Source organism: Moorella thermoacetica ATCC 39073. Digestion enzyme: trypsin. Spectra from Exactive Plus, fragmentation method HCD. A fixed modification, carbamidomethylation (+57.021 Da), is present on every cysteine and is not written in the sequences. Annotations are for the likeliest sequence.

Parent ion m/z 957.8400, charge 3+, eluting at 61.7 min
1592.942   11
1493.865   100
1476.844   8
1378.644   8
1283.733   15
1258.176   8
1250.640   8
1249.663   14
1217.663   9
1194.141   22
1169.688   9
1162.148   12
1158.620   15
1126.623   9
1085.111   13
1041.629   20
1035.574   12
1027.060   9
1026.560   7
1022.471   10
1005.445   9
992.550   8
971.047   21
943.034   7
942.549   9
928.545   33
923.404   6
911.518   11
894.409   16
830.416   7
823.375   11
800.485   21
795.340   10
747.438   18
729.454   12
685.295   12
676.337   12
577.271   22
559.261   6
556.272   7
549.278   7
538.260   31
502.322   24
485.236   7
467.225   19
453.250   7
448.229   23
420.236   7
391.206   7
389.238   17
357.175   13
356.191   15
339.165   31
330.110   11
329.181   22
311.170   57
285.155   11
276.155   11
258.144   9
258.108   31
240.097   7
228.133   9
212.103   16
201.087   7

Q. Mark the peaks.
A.
201.087  b2
212.103  int GPG
228.133  int VQ
240.097  b3-H2O
258.108  b3
258.144  y2-H2O
276.155  y2
285.155  int GVQ
329.181  a4
339.165  b4-H2O
356.191  int LNQ
357.175  b4
389.238  y3
391.206  int PGHV
467.225  b5-H2O
485.236  b5
502.322  y4
538.260  b6-H2O
556.272  b6
685.295  b7-H2O
729.454  y6
747.438  y13++
800.485  y7
911.518  y8-NH3
928.545  y8
942.549  y17++
971.047  y18++
1026.560  y19-H2O++
1027.060  y19-NH3++
1035.574  y19++
1041.629  y9
1085.111  y20++
1126.623  y21-CH4SO++
1158.620  y21++
1162.148  y22-CH4SO++
1169.688  y10
1194.141  y22++
1249.663  y23-NH3++
1258.176  y23++
1283.733  y11
1378.644  b14
1476.844  y13-NH3
1493.865  y13
1592.942  y14

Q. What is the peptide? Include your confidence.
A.
  EAGVQAM[Oxidation]VEGPGHVPLNQIQANILLEK - near certain

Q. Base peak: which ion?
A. The ion observed at m/z 1493.865 is y13. It represents the last 13 residues (PLNQIQANILLEK), charge 1+.

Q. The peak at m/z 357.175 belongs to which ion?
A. The peak at m/z 357.175 belongs to b4, i.e. the first 4 residues (EAGV), charge 1+.